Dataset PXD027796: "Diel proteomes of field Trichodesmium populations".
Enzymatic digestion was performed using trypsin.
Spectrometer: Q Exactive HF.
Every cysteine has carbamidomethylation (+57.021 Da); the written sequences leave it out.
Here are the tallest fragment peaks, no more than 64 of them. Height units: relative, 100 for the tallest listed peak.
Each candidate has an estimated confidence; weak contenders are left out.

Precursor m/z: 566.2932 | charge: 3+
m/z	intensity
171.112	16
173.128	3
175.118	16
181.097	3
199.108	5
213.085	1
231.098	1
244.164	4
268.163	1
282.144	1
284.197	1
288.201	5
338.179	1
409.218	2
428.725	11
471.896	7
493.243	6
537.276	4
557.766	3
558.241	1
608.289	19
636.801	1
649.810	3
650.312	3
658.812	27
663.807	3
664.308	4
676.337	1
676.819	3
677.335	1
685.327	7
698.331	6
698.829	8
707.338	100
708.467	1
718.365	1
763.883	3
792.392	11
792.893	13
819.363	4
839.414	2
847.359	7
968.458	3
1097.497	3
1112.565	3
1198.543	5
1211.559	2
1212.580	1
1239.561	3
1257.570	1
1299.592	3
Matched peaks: 171.112 -> b2; 175.118 -> y1; 181.097 -> int PT-H2O; 199.108 -> int PT; 213.085 -> int TE-H2O; 231.098 -> int TE; 268.163 -> int GIP; 284.197 -> b3; 338.179 -> y2; 409.218 -> y3; 428.725 -> y6²⁺; 471.896 -> y11³⁺; 493.243 -> y7²⁺; 537.276 -> y4; 557.766 -> y8²⁺; 558.241 -> int PTTEE; 608.289 -> y9²⁺; 649.810 -> y10-H2O²⁺; 650.312 -> y10-H2O²⁺ M+1; 658.812 -> y10²⁺; 698.331 -> y11-H2O²⁺; 698.829 -> y11-NH3²⁺; 707.338 -> y11²⁺; 763.883 -> y12²⁺; 792.392 -> y13²⁺; 792.893 -> y13²⁺ M+1; 839.414 -> y6-NH3; 968.458 -> y7-NH3; 1097.497 -> y8-NH3; 1198.543 -> y9-NH3; 1299.592 -> y10-NH3
Best match: LGIPTTEEYRQAYR, confident, 99%
Mass error: -0.2 ppm; Intensity explained: 84%; Bonds covered: 12 of 13; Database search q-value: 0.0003